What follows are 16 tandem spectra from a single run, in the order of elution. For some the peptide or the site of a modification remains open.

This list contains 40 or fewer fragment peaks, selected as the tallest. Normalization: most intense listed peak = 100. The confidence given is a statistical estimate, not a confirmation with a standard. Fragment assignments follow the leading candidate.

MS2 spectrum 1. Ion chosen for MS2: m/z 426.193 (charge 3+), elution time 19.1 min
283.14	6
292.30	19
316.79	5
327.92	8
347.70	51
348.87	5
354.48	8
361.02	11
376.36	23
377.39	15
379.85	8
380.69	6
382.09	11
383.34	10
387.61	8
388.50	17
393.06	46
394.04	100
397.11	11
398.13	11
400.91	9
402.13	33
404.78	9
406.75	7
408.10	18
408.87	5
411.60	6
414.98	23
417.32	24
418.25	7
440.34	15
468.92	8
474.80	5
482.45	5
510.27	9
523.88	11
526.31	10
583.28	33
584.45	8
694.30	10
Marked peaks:
y6 694.30
y6(2+) 347.70
y7(2+) +G 376.36
y8(2+) +G 404.78
y9(2+) +A 440.34
b6 526.31
b7 +G 583.28
b7(2+) 292.30
y3-NH3 408.10
b4 or b9(2+) 398.13
b7 iso1 584.45
ID: SRGPAGGPDGT(ph)PK (probable)
Monoisotopic mass: 1275.5609 Da
Organism: Mus musculus

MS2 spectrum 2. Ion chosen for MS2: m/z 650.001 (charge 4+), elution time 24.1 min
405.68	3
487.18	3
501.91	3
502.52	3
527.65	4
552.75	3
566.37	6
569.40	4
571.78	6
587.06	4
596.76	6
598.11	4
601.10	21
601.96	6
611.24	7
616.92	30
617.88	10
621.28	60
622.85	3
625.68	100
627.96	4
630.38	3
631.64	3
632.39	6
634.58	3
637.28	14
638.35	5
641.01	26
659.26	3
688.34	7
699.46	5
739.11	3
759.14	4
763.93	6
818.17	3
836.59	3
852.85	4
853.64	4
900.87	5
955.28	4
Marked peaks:
y6 688.34
b13(2+) 763.93
b16(3+) +S(ph)TD 637.28
precursor-H3PO4(4+) 625.68
ID: SRDAVETNEKS(ph)NDS(ph)TDGEPEEK (outside chance); or S(ph)RDAVETNEKSNDS(ph)TDGEPEEK (outside chance); or SRDAVETNEKS(ph)NDST(ph)DGEPEEK (outside chance); or S(ph)RDAVETNEKSNDST(ph)DGEPEEK (outside chance)

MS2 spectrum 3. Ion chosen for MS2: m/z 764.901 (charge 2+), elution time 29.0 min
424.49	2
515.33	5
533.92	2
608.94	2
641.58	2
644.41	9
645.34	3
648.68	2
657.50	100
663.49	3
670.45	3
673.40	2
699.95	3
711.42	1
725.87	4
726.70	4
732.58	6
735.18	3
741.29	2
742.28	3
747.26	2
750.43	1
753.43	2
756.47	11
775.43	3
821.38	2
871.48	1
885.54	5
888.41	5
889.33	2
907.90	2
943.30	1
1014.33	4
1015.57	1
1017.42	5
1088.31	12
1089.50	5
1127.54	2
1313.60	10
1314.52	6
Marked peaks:
y5 or b5 644.41
ID: (ac)-TLEEELQEAIRR (probable)
Monoisotopic mass: 1527.7893 Da
Organism: Mus musculus

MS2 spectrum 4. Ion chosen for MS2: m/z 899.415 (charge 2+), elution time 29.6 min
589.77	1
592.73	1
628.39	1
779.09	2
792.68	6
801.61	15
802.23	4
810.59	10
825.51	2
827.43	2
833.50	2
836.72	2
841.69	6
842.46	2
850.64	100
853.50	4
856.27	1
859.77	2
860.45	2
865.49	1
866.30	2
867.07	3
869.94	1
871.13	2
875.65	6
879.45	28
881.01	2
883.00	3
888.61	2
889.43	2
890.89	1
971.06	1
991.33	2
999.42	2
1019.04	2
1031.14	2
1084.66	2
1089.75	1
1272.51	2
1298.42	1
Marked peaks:
y8 853.50
precursor-H3PO4(2+) 850.64
ID: RRS(ph)S(ph)GLQPQGAPEVR (uncertain)

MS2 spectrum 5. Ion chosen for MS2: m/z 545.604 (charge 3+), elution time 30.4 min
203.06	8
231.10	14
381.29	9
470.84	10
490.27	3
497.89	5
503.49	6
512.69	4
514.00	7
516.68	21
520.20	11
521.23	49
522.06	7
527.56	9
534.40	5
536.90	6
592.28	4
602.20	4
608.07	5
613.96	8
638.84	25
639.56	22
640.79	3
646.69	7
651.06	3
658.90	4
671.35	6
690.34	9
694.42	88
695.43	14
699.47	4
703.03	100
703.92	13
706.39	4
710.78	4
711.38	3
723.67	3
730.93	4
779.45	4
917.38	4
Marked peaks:
y4 490.27
y6 +SL 690.34
y8(2+) +SY 470.84
y9(2+) +T 521.23
b11(2+) 516.68
b15(2+) 730.93
b14-H2O(2+) 671.35
ID: FSGSGSATSYSLTITR (probable)
Monoisotopic mass: 1633.7948 Da
Organism: Mus musculus

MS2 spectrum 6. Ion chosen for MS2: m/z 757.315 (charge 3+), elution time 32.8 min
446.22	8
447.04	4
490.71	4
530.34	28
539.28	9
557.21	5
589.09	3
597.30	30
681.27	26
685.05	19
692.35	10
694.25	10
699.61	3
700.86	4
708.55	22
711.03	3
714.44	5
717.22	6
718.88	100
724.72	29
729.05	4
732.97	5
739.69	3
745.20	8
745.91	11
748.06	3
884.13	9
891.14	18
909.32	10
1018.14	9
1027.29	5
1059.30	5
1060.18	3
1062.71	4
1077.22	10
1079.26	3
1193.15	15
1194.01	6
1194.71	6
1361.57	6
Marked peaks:
y6 717.22
y7 +S(ph) 884.13
y10 +PPD 1193.15
y10(2+) 597.30
y12 +PA 1361.57
y12(2+) 681.27
y18(3+) 714.44
b7 909.32
b9 +PA 1077.22
b9(2+) 539.28
b12(2+) +PPD 694.25
y9-NH3 1079.26
b7-H2O 891.14
b9-H2O 1059.30
b9-H3PO4(2+) 490.71
b9-H2O(2+) 530.34
b17-H2O(2+) or b17-NH3(2+) 1018.14
precursor-H3PO4(3+) 724.72
b9-H2O iso1 1060.18
y10 iso1 1194.01
ID: ERQRS(ph)GDPAPPDS(ph)PSWEAK (probable); or ERQRS(ph)GDPAPPDSPS(ph)WEAK (outside chance)
Monoisotopic mass: 2268.9202 Da
Organism: Mus musculus

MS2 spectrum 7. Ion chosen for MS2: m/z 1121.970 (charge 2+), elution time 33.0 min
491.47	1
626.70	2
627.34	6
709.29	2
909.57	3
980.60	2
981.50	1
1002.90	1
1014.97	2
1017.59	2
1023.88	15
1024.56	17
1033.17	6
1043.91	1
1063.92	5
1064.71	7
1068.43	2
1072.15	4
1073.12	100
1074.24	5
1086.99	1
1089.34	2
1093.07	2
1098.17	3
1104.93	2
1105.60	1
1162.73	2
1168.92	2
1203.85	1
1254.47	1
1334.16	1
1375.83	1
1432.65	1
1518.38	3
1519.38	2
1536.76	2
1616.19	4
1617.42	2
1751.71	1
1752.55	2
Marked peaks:
y6 709.29
y8 +EA 909.57
y9 +D 1024.56
b5 627.34
y13-H3PO4 1518.38
precursor-H3PO4(2+) 1073.12
y13-H3PO4 iso1 1519.38
ID: RLLEDS(ph)ES(ph)EDEAPPSRPR (favoured); or RLLEDS(ph)ESEDEAPPS(ph)RPR (outside chance); or RLLEDSES(ph)EDEAPPS(ph)RPR (outside chance)
Organism: Mus musculus

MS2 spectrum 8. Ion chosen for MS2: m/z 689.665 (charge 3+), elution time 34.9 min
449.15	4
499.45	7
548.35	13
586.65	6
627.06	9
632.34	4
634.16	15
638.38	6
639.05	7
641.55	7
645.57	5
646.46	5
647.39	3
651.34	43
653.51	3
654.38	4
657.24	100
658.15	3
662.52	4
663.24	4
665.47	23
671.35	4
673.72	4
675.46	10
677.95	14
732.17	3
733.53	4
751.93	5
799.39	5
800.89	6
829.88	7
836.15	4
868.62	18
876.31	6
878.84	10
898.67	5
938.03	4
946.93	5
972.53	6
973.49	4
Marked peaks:
y9(2+) 548.35
y16(2+) 878.84
b11 972.53
b15-H3PO4(2+) 662.52
a8 675.46
y12-H3PO4(2+) or y11(2+) 634.16
precursor-H3PO4(3+) 657.24
b11 iso1 973.49
ID: GPGVGVHVPATPQGS(ph)PMKDR (probable)
Monoisotopic mass: 2065.9769 Da
Organism: Mus musculus

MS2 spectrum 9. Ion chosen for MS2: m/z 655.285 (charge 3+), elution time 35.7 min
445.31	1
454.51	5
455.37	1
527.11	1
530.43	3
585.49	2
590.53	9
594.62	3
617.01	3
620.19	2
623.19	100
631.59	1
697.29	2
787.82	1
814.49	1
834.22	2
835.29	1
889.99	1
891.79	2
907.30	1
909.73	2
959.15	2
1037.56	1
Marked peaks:
y5 530.43
y8(2+) +PLS(ph) 454.51
y10(2+) +LS(ph) 594.62
ID: HC(cam)STYQLS(ph)PLS(ph)PASKK (favoured); or HC(cam)S(ph)TYQLSPLS(ph)PASKK (outside chance)

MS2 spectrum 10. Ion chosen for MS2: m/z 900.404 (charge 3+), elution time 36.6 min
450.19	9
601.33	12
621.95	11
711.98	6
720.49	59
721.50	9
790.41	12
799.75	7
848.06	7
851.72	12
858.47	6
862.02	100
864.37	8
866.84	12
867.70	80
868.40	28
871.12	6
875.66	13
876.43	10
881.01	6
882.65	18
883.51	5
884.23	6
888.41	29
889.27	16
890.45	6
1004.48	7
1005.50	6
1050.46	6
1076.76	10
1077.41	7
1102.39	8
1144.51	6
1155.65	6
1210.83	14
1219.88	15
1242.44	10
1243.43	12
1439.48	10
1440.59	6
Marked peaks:
y5 601.33
y12 1439.48
y12(2+) 720.49
y16-H3PO4(2+) 888.41
b4-H2O 450.19
b11-H2O 1242.44
b11-H2O(2+) 621.95
b15-H3PO4(2+) 799.75
y14-H3PO4(2+) or y20(3+) 790.41
b21(2+) or y21-H2O(2+) 1219.88
precursor-H3PO4(3+) 867.70
y12 iso1 1440.59
ID: SRSHPC(cam)TPVGT(ph)PPLQNC(cam)EPIESR (uncertain); or SRS(ph)HPC(cam)TPVGTPPLQNC(cam)EPIESR (outside chance); or SRSHPC(cam)T(ph)PVGTPPLQNC(cam)EPIESR (outside chance); or S(ph)RSHPC(cam)TPVGTPPLQNC(cam)EPIESR (outside chance)
Organism: Mus musculus

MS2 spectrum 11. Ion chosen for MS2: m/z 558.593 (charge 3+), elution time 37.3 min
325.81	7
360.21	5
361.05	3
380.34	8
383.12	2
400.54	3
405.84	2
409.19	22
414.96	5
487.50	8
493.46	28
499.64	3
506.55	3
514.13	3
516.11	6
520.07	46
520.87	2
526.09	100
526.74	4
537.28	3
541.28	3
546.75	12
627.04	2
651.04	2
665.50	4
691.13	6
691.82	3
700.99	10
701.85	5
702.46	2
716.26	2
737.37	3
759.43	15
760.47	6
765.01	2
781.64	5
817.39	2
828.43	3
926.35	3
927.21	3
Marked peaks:
y7 759.43
y7(2+) 380.34
y8 +S(ph) 926.35
y9(2+) +I 520.07
y8-H3PO4 828.43
y8-H3PO4(2+) 414.96
y12-H3PO4(2+) 627.04
b5-H3PO4 537.28
b6-H3PO4(2+) 325.81
b7-H3PO4 817.39
b7-H3PO4(2+) 409.19
precursor-H3PO4(3+) 526.09
y7 iso1 760.47
ID: S(ph)RHSSIS(ph)PSTLTLK (uncertain); or SRHS(ph)SIS(ph)PSTLTLK (outside chance); or SRHSS(ph)IS(ph)PSTLTLK (outside chance)
Organism: Mus musculus

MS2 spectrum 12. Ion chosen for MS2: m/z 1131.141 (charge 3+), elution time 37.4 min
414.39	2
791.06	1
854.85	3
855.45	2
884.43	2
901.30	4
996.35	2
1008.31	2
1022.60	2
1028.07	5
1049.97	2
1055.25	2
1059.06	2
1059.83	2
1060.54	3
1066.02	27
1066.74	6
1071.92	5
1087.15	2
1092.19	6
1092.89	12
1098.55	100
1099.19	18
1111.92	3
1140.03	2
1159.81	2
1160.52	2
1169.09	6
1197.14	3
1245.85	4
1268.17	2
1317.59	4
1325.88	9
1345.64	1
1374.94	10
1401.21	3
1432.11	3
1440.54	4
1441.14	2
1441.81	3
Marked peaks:
y18(2+) 1028.07
y20(2+) +S(ph)D 1169.09
y23(2+) +S(ph)ED 1374.94
b10 1055.25
b19(2+) 1059.83
b22(2+) +QED 1245.85
y23-H3PO4(2+) 1325.88
b22-H3PO4(2+) 1197.14
b26-H3PO4(2+) 1440.54
precursor-H3PO4(3+) 1098.55
ID: GAAEEADS(ph)EDS(ph)DAEEKPVKQEDFPKDLGPK (uncertain)

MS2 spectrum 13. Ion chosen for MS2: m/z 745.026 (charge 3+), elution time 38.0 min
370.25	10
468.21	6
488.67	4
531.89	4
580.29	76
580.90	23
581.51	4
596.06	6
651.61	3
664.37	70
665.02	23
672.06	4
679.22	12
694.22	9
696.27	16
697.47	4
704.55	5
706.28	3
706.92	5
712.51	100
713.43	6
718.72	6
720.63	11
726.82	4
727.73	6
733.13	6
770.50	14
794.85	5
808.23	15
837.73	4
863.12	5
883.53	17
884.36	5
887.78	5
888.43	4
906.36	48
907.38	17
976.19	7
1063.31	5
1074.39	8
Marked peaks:
y9(2+) 531.89
y10(2+) +P 580.29
y12(2+) +PA 664.37
y14(2+) +PD 770.50
y16(2+) +PE 883.53
b4 468.21
b6 +PE 694.22
b8 +PD 906.36
b10 +PA 1074.39
b4-H3PO4 370.25
b8-H3PO4 808.23
b10-H3PO4(2+) 488.67
precursor-H3PO4(3+) 712.51
b8 iso1 907.38
ID: SGRS(ph)PEPDPAPPKETLTFAR (favoured); or S(ph)GRSPEPDPAPPKETLTFAR (outside chance)
Organism: Mus musculus

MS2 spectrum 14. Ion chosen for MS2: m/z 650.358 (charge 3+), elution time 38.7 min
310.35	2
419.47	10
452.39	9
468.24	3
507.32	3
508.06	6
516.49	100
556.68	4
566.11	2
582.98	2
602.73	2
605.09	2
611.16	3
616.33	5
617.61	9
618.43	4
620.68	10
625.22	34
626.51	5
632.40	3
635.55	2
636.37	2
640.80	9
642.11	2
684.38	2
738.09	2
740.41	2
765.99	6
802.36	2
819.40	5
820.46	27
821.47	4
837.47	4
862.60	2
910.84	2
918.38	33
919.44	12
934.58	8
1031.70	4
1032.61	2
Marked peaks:
y7 740.41
y8 +P 837.47
y8(2+) 419.47
y9 +P 934.58
y9(2+) 468.24
y10 +P 1031.70
y10(2+) 516.49
y17(2+) 910.84
b7 819.40
b8 +V 918.38
precursor-H3PO4(3+) 617.61
b8 iso1 919.44
y10 iso1 1032.61
ID: KT(ph)PELGIVPPPPTARPAK (probable)
Monoisotopic mass: 1948.0547 Da

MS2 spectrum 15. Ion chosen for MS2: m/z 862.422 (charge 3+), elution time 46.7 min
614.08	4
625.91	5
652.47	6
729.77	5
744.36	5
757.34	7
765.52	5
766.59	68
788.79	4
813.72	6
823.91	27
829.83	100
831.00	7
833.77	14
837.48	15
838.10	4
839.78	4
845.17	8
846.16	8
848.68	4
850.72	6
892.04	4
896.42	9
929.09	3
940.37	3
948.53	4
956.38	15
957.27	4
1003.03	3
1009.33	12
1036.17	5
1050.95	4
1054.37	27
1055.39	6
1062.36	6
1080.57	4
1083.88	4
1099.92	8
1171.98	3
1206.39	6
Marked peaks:
y6 652.47
y8 +ED 896.42
y9 +L 1009.33
y10 +A 1080.57
y12(2+) +GL 625.91
y15(2+) +PPS 766.59
y20(2+) 1003.03
b9 1054.37
b15(2+) 788.79
b21(2+) 1099.92
b9-H3PO4 956.38
b21-H3PO4(2+) 1050.95
precursor-H3PO4(3+) 829.83
b9-H3PO4 iso1 957.27
b9 iso1 1055.39
ID: RQES(ph)GSSLEPPSGLALEDGAHVLR (uncertain); or RQESGS(ph)SLEPPSGLALEDGAHVLR (outside chance); or RQESGSS(ph)LEPPSGLALEDGAHVLR (outside chance)
Organism: Mus musculus

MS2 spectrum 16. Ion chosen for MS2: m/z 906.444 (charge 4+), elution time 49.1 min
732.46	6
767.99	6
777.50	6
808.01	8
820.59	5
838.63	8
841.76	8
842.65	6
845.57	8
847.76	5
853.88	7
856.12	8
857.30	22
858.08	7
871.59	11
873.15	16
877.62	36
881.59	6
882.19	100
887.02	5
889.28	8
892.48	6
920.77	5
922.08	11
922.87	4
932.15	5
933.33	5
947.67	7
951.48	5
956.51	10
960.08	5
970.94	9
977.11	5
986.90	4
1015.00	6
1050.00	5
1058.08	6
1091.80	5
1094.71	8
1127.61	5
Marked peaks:
y17(2+) 970.94
b17(2+) 956.51
y17-H3PO4(2+) 922.08
b23-H3PO4(3+) 838.63
precursor-H3PO4(4+) 882.19
ID: ILQEYITQEGHKLETGAPRPPAT(ph)VTNAVS(ph)WR (outside chance); or ILQEYITQEGHKLETGAPRPPATVT(ph)NAVS(ph)WR (outside chance); or ILQEYITQEGHKLETGAPRPPAT(ph)VT(ph)NAVSWR (outside chance); or ILQEYITQEGHKLET(ph)GAPRPPATVTNAVS(ph)WR (outside chance)

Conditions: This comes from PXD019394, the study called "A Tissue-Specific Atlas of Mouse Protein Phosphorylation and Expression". The specimen is from Mus musculus. Recorded for this sample: run type: fraction series; material: testis; extract: phosphopeptides, SCX-IMAC enrichment; fraction: 12. Digestion was done with trypsin. Acquisition: CID on LTQ Orbitrap. Low-resolution MS/MS; allow 0.5 m/z on fragment masses.